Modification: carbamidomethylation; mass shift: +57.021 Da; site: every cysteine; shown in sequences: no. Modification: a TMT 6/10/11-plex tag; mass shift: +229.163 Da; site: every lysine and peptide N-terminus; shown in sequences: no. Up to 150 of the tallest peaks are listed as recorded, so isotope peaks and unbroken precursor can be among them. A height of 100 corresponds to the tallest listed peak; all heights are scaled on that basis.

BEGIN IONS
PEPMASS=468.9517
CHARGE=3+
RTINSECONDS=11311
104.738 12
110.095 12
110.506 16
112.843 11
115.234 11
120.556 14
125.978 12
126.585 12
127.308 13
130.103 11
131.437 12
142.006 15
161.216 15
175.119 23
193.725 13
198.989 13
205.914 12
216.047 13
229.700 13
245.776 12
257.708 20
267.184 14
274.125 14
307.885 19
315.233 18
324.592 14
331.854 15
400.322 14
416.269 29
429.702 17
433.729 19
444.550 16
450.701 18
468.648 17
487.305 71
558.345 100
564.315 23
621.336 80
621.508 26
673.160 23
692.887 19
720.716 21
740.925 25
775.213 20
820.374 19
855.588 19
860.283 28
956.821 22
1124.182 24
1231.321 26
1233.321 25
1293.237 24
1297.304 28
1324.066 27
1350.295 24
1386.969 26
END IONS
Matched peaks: 175.119 y_1, 416.269 b_2, 487.305 b_3, 558.345 b_4, 564.315 y_4, 621.336 y_5
Top hit: SVAALLGFELR (99%)
Modifications: only the fixed ones
Calculated mass: 1403.8339 Da
Error: -0.5 ppm
Protein: Nucleolin (MGAL_10B010794, A0A8B6CDF0)
Protein positions: 155-165
Taxon: Mytilus galloprovincialis
Observed mass: 1403.833 Da

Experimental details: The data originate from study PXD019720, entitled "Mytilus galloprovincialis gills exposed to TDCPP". The sample material stems from Mytilus galloprovincialis. Gill proteins extracted in urea/thiourea/CHAPS, pooled (4 gills), acetone-precipitated, reduced, alkylated, trypsin-digested, TMT6plex-labelled, high-pH reversed-phase fractionated (8 fractions); nanoLC-MS/MS on an LTQ Orbitrap Elite. Recorded for this sample: run type: fraction series; material: gills; mixed conditions: control, solvent control (acetone) and TDCPP 10 µg/L at 7 and 28 days; extract: high pH reversed-phase peptide fraction; fraction: fraction 8. Proteolysis was carried out with trypsin. Data were collected on LTQ Orbitrap Elite.